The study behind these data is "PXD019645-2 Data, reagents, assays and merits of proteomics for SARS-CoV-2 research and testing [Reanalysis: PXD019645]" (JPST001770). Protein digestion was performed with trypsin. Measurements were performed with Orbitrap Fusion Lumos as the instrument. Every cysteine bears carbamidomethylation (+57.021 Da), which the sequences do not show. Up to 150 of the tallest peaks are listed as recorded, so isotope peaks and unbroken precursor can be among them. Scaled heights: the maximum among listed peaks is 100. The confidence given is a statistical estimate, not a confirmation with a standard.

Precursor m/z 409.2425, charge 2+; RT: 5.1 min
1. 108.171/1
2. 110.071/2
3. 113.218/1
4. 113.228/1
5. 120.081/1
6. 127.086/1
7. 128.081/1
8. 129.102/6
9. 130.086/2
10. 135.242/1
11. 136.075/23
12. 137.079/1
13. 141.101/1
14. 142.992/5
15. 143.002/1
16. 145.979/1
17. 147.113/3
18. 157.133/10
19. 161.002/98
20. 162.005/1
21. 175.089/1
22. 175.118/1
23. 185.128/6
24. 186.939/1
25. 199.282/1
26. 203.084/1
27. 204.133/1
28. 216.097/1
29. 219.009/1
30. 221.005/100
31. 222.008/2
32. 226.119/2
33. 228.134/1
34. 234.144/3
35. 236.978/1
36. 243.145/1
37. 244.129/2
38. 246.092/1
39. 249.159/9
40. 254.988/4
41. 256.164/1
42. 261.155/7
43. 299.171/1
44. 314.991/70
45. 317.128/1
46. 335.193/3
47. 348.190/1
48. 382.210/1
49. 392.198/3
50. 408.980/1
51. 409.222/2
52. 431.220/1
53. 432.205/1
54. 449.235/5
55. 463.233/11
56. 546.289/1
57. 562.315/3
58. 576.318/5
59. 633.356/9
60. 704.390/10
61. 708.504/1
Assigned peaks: 147.113 y1 | 234.144 y2 | 335.193 y3 | 449.235 y4 | 562.315 y5 | 633.356 y6 | 704.390 y7 | 185.128 b2 | 256.164 b3 | 129.102 y1-H2O | 130.086 y1-NH3 | 431.220 y4-H2O | 432.205 y4-NH3 | 157.133 a2
Best match: LAALNTSK
Conf.: very likely, 90%
Intensity explained: 14%
Bond coverage: 7 of 7
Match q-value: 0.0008
Precursor neutral mass: 816.470 Da